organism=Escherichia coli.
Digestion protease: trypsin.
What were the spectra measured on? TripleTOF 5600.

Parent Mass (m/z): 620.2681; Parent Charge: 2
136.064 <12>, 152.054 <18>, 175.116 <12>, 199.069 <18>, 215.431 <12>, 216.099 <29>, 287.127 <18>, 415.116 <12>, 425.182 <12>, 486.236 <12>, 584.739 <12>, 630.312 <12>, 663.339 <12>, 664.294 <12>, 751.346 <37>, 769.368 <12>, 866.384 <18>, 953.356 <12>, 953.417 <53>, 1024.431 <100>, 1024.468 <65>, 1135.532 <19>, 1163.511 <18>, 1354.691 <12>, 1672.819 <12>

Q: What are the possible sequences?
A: SQASDSYYYR 0.99

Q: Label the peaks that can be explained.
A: 175.116 is y1, 199.069 is b2-NH3, 216.099 is b2, 425.182 is y6-NH3++, 751.346 is y5, 866.384 is y6, 953.417 is y7, 1024.431 is y8

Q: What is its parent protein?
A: Protein ElaB (elaB, P0AEH7), residues 55 to 64.

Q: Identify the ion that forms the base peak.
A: For m/z 1024.431, the assignment is y8: the last 8 residues (ASDSYYYR), charge 1+.

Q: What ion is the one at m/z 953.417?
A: Peak m/z 953.417 -> y7: the last 7 residues (SDSYYYR), charge 1+.

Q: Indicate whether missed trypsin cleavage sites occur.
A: No site was missed.